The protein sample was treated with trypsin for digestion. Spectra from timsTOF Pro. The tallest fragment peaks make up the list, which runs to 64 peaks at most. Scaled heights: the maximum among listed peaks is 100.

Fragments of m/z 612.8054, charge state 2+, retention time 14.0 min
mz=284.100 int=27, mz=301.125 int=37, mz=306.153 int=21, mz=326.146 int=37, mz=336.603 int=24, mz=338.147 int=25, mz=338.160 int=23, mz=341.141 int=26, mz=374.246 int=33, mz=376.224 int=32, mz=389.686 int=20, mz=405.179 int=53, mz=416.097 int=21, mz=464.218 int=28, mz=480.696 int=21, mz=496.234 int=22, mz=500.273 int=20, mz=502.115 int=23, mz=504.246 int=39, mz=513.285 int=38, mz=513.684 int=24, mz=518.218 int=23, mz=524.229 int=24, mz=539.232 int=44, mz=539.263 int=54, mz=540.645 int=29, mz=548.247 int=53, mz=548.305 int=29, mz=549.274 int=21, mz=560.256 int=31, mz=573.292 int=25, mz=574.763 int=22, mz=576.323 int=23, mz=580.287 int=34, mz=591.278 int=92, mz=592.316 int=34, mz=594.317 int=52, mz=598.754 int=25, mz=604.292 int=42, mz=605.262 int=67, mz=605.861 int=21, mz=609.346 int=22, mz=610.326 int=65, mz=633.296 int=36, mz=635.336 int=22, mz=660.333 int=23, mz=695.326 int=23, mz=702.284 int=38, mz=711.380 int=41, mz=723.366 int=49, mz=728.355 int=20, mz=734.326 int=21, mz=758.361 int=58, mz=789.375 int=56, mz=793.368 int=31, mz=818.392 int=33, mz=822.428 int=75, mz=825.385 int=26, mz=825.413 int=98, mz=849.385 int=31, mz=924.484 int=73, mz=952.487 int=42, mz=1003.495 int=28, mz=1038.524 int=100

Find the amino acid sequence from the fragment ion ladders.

The precursor, m/z 612.8054 with charge state 2+, has neutral mass 1223.596 Da.

y series from the C-terminal end, starting value H2O + H+ (19.018):
y 376.224: +357.206 = a stretch of undetermined residues
y 513.285: +137.061 = H
y 610.326: +97.041 = P
y 711.380: +101.054 = T
y 825.413: +114.033 = N
y 924.484: +99.071 = V
y 1038.524: +114.040 = N
Subtract the last y ion from the whole peptide (MH+): 186.08 = W

Start at 1.007 (a proton) and follow the b series from the N-terminus:
b2 301.125: +300.118 = a gap consistent with H + Y, or N + W
b 849.385: +548.260 = a stretch of undetermined residues
MH+ less water exceeds the last b ion by 357.21, corresponding to a stretch of undetermined residues

That gives WNVNTPH<gap 357.206>; these steps do not settle the rest.

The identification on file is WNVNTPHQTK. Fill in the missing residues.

QTK accounts for the 357.206 gap (calc. 357.201).
Calculated mass 1223.605 Da; observed 1223.596 Da.

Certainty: very high
Marked peaks:
y3 +QTK: 376.224
y4 +H: 513.285
y5 +P: 610.326
y6 +T: 711.380
y7 +N: 825.413
y8 +V: 924.484
y9 +N: 1038.524
b2 +WN: 301.125
b7: 849.385
y5-H2O: 592.316
b2-NH3: 284.100
b4-H2O: 496.234
b6-NH3: 695.326
precursor-NH3²⁺: 604.292
int(TPHQ): 464.218